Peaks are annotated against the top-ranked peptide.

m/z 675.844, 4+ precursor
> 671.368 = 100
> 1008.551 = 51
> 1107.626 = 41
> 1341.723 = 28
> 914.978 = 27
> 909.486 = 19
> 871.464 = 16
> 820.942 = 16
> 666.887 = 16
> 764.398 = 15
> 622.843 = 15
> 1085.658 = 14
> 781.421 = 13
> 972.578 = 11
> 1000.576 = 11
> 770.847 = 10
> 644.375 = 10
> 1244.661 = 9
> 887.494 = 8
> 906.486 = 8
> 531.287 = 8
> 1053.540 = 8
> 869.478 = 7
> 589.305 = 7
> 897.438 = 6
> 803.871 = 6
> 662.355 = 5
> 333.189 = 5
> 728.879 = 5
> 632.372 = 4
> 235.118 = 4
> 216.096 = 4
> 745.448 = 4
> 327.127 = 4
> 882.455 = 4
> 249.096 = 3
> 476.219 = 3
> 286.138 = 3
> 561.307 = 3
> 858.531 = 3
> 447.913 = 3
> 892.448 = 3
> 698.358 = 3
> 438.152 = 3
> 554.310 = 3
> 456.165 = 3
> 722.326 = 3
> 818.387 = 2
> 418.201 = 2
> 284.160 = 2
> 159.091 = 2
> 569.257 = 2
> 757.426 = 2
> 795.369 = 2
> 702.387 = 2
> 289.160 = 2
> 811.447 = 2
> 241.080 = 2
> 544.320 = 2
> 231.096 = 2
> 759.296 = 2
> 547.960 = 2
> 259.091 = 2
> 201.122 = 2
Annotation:
201.122 IS internal
216.096 SQ internal
231.096 a2
235.118 PH internal
241.080 b2-H2O
259.091 b2
286.138 LGD internal
289.160 y2
418.201 y3
447.913 y11+++
456.165 b4-H2O
531.287 y4
554.310 y9++
561.307 PHVVQ internal
569.257 b5-H2O
622.843 y10++
644.375 y5
662.355 y11-H2O++
671.368 y11++
728.879 y12++
764.398 y13++
781.421 y6
820.942 y14++
871.464 y15++
892.448 y7-NH3
909.486 y7
914.978 y16++
1008.551 y8
1107.626 y9
1244.661 y10
1341.723 y11
Hits:
1. EESQLGDISTLADPHVVQHLIENR (0.99)
Calculated mass: 2699.3515 Da
Share of listed intensity explained: 71%
Cleavages seen: 16 of 23
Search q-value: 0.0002
Source protein: acetate--CoA ligase (PPAR00522_LOCUS4459, A0A7S0UP38)
Protein positions: 269-292
Measured neutral mass: 2699.347 Da

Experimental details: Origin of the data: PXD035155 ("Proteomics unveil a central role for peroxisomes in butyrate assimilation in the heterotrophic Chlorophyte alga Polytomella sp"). Origin (species): Polytomella sp. SAG 198.80. The sample: strain: SAG 198.80; material: cells; medium: HAP medium with acetate (1 gC/L); time: exponential growth phase. Digestion: trypsin. Recorded on Q Exactive HF.